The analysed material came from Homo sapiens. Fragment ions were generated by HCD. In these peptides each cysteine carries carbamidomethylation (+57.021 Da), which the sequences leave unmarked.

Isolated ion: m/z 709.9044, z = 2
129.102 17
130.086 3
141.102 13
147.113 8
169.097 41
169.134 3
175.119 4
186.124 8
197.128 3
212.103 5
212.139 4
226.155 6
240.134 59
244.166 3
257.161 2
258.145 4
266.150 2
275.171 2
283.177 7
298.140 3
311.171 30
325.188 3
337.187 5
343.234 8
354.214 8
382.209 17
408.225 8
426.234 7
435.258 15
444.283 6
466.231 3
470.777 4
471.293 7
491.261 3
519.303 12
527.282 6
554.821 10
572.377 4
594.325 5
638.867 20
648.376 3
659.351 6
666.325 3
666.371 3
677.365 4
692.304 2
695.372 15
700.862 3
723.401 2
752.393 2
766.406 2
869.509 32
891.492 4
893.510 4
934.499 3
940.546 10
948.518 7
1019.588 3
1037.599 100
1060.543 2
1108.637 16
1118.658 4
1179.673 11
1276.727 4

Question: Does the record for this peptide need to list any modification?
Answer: No modifications to list.

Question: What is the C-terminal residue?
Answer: K (lysine).

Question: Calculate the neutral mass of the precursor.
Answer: 1417.794 Da [(m/z − 1.00728) × 2].

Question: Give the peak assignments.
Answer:
- 147.11: y(1) +K
- 343.23: y(3) +PV
- 444.28: y(4) +T
- 572.38: y(5) +K
- 869.51: y(8) +PAE
- 435.26: y(8)++
- 940.55: y(9) +A
- 470.78: y(9)++
- 1037.60: y(10) +P
- 519.30: y(10)++
- 1108.64: y(11) +A
- 554.82: y(11)++
- 1179.67: y(12) +A
- 1276.73: y(13) +P
- 638.87: y(13)++
- 240.13: b(3) +AAP
- 311.17: b(4) +A
- 382.21: b(5) +A
- 129.10: y(1)-H2O
- 130.09: y(1)-NH3
- 1019.59: y(10)-H2O
- 212.14: a(3)
- 283.18: a(4)
- 354.21: a(5)
- 141.10: internal AP-CO
- 169.10: internal AP
- 169.13: internal PV-CO
- 197.13: internal PV
- 258.15: internal EK
- 266.15: internal PAP
- 298.14: internal PAE
- 337.19: internal PAAP
- 408.23: internal PAAPA
- 426.23: internal PAEK
- 466.23: internal PAPAE
- 527.28: internal PAEKT
- 594.33: internal PAPAEK

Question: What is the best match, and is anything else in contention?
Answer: AAPAAPAPAEKTPVK
Reliability: near certain, 99%
Close rivals: -

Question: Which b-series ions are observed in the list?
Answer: b3, b4 and b5.

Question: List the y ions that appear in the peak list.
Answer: y1, y3, y4, y5, y8, y9, y10, y11, y12 and y13.

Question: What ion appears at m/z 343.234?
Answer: The ion observed at m/z 343.234 is y(3). It represents the last 3 residues (PVK), charge 1+.

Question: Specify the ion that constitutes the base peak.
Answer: What appears at m/z 1037.599 is y(10), namely the last 10 residues (PAPAEKTPVK), charge 1+.